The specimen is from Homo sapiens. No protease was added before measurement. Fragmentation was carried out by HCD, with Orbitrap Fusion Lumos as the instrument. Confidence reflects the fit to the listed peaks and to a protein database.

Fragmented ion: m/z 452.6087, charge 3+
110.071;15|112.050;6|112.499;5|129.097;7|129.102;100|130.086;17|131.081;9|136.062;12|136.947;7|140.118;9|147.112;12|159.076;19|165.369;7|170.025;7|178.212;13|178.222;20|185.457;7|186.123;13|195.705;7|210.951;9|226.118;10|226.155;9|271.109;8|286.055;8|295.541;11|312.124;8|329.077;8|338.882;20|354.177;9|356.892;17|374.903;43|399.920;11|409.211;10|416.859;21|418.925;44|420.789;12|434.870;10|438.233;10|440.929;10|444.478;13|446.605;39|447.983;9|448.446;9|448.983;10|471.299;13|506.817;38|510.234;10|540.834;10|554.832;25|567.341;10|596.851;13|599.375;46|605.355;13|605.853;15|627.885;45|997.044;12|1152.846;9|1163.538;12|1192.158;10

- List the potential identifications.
  1. TGGKAPRKQLATK (secure, 99%)

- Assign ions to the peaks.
  y1 = 147.11, y8(2+) = 471.30, y9(2+) = 506.82, y11(2+) = 599.38, y11(3+) = 399.92, y12(2+) = 627.89, y12(3+) = 418.93, b2 = 159.08, b11(2+) = 554.83, b12(2+) = 605.36, y1-H2O = 129.10, y1-NH3 = 130.09, a2 = 131.08, p-H2O(3+) = 446.61, b12(2+)+i = 605.85